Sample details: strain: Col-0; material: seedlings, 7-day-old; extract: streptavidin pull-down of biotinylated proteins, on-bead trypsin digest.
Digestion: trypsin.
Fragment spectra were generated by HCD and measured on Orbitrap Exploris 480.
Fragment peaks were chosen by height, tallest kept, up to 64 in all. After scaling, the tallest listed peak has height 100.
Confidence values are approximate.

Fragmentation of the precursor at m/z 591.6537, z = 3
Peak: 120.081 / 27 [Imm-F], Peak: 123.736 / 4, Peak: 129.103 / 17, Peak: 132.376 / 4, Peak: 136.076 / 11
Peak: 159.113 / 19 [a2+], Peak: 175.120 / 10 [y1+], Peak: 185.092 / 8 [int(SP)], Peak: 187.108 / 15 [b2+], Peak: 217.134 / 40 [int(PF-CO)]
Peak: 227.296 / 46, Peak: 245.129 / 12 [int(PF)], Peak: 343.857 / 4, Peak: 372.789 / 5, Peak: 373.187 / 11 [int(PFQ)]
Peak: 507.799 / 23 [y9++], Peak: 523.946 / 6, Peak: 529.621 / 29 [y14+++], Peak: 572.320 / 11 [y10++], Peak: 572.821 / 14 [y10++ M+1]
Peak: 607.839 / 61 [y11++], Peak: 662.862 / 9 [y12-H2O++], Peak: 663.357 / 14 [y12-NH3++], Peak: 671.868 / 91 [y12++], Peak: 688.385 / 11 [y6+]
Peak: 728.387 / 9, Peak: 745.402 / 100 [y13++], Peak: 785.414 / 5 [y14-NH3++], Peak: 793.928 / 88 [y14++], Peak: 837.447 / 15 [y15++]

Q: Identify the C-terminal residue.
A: Arginine [R].

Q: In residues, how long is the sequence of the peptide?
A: Its length is 16 residues.

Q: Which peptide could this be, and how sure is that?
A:
1. VSPFQAEGLRPVMVSR (confident)